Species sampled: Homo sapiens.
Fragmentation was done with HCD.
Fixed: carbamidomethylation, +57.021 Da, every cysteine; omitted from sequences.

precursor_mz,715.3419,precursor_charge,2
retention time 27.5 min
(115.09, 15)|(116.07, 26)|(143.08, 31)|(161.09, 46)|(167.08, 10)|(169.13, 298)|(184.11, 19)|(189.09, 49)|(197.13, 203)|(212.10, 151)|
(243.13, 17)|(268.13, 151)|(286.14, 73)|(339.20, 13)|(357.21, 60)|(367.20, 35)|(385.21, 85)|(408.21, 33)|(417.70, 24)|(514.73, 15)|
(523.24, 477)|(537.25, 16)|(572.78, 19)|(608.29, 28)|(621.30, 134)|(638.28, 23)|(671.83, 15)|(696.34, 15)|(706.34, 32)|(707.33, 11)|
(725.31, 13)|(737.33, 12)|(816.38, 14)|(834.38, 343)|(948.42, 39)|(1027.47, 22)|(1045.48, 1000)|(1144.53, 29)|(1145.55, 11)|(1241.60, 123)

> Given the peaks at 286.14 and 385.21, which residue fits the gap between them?
Gap 99.07: valine (V), residue mass 99.07.

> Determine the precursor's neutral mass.
Mass (neutral) 1428.669 Da, computed as (m/z − 1.00728) × 2.

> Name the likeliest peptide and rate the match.
STPVPNPEAESSSK 0.99

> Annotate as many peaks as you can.
a2 161.09
internal-PV-CO 169.13
internal-PN-CO 184.11
b2 189.09
internal-PV 197.13
internal-PN 212.10
b3-H2O 268.13
b3 286.14
a4 357.21
b4-H2O 367.20
b4 385.21
y4 408.21
y8++ 417.70
y10-NH3++ 514.73
y10++ 523.24
y5 537.25
y11++ 572.78
y6 608.29
y12++ 621.30
internal-PNPEAE 638.28
y13++ 671.83
p-H2O++ 706.34
y7 737.33
y8-H2O 816.38
y8 834.38
y9 948.42
y10-H2O 1027.47
y10 1045.48
y12 1241.60

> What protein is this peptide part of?
Sororin (CDCA5, Q96FF9), residues 114 to 127.